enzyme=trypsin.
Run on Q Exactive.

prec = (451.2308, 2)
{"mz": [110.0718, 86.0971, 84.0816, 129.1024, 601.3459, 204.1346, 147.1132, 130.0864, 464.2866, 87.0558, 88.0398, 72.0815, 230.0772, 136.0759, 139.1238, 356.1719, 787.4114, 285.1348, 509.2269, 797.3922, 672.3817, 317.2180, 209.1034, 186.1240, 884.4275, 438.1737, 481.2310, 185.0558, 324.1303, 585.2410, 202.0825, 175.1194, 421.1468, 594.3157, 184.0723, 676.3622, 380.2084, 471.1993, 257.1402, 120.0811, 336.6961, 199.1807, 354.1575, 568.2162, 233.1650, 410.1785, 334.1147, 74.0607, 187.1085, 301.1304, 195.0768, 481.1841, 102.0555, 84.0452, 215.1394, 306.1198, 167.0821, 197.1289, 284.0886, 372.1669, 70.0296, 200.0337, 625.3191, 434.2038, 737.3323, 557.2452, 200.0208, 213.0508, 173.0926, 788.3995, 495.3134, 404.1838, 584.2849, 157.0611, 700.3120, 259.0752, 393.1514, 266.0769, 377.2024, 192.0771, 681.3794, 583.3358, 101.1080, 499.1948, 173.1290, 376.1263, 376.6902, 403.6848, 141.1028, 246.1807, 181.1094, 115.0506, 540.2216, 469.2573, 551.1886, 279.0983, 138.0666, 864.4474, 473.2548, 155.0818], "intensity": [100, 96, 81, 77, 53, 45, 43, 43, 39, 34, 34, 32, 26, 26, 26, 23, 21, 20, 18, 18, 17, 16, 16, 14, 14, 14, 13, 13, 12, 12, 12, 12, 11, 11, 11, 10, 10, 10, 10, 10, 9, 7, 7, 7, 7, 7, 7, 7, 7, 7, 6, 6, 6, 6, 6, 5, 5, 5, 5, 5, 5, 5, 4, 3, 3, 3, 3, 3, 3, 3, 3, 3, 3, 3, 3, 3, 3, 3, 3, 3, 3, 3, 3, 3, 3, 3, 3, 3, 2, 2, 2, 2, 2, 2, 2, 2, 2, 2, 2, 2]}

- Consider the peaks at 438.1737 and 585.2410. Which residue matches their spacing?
  Gap: 147.0673 | Match: phenylalanine (F) | Residue mass: 147.0684

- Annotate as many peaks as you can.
  147.1132 (y1 +K), 204.1346 (y2 +G), 317.2180 (y3 +L), 464.2866 (y4 +F), 601.3459 (y5 +H), 672.3817 (y6 +A), 336.6961 (y6++), 787.4114 (y7 +D), 230.0772 (b2 +ND), 438.1737 (b4 +AH), 585.2410 (b5 +F), 129.1024 (y1-H2O), 130.0864 (y1-NH3), 186.1240 (y2-H2O), 187.1085 (y2-NH3), 213.0508 (b2-NH3), 284.0886 (b3-NH3), 421.1468 (b4-NH3), 568.2162 (b5-NH3), 737.3323 (b7-H2O), 87.0558 (a1), 202.0825 (a2), 410.1785 (a4), 557.2452 (a5), 181.1094 (int. AH-CO), 209.1034 (int. AH), 257.1402 (int. HF-CO), 285.1348 (int. HF), 324.1303 (int. DAH), 356.1719 (int. AHF), 469.2573 (int. AHFL), 471.1993 (int. DAHF), 84.0816 (Imm-K-NH3), 86.0971 (Imm-L/I), 88.0398 (Imm-D), 101.1080 (Imm-K), 110.0718 (Imm-H), 120.0811 (Imm-F)

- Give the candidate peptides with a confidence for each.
  1) NDAHFLGK	99%